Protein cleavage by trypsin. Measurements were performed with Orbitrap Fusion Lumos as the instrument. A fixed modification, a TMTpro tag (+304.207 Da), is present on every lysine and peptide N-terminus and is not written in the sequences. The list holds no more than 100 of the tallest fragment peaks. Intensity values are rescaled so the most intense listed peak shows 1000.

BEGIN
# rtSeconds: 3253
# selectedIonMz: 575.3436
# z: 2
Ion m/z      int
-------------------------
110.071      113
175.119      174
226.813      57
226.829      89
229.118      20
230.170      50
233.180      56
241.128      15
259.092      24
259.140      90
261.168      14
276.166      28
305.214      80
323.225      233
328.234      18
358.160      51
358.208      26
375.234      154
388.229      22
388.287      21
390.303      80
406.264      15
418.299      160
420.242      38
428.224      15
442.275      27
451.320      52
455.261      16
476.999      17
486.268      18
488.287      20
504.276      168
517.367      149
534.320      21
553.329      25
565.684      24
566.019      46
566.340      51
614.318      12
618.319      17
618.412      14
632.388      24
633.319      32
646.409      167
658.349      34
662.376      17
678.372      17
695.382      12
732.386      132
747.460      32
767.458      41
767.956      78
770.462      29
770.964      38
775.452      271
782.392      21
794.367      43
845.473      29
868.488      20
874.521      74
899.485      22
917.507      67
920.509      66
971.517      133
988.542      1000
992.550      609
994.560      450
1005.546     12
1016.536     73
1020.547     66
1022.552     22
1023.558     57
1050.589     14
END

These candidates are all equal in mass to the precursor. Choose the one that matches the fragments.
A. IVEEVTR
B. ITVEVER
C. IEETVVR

It's A: IVEEVTR. Series b and y, matched ions: 11 for A, 5 for B and 3 for C.

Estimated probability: 99%
Peak labels: 175.12 y1, 276.17 y2, 375.23 y3, 504.28 y4, 633.32 y5, 732.39 y6, 418.30 b1, 517.37 b2, 646.41 b3, 775.45 b4, 874.52 b5, 259.14 y2-NH3, 358.21 y3-NH3, 486.27 y4-H2O, 390.30 a1, 618.41 a3, 747.46 a4, 566.34 prec-H2O++, 358.16 int(VEE), 305.21 cleaved tag